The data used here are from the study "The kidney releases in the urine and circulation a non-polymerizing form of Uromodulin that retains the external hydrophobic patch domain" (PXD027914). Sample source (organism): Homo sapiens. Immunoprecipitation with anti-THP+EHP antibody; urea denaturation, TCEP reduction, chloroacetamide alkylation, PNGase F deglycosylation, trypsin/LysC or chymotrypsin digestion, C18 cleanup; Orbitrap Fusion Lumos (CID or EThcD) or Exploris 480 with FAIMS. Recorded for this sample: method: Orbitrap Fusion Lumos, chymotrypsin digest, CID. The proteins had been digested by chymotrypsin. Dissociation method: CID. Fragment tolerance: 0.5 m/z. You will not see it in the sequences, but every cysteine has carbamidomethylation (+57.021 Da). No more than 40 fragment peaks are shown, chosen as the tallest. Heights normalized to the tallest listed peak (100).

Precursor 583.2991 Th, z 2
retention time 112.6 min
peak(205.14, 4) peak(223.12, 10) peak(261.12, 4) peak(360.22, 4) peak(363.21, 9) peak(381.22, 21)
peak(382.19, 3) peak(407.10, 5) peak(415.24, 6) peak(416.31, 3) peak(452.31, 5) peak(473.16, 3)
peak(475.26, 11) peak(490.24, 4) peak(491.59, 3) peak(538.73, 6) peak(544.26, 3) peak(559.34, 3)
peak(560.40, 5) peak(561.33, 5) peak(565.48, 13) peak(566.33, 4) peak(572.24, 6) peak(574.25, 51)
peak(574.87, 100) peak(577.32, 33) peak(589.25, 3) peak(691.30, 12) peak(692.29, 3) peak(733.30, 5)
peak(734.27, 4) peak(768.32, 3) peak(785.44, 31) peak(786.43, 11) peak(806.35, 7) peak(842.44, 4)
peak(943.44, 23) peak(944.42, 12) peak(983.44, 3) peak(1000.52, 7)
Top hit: LFVDNPVGTGF
Conf.: 0.99
Chemical formula: C55H80N12O16
Monoisotopic mass: 1164.5815 Da
Precursor mass error: +1.8 ppm
Intensity explained: 63%
Backbone bonds with an ion: 8 of 10
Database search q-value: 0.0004
Protein: Retinoid-inducible serine carboxypeptidase (SCPEP1, Q9HB40)
Measured neutral mass: 1164.584 Da
Residues the ladder does not order: L1-F2, P6-V7
Ions assigned:
223.12  y2 +GF
381.22  y4 +GT
577.32  y6 +PV
691.30  y7 +N
806.35  y8 +D
261.12  b2 +LF
360.22  b3 +V
475.26  b4 +D
589.25  b5 +N
785.44  b7 +PV
842.44  b8 +G
943.44  b9 +T
1000.52  b10 +G
205.14  y2-H2O
363.21  y4-H2O
559.34  y6-H2O
572.24  b5-NH3
768.32  b7-NH3
983.44  b10-NH3
561.33  a5
574.25  precursor-H2O²⁺
382.19  y4 13C
692.29  y7 13C
786.43  b7 13C
944.42  b9 13C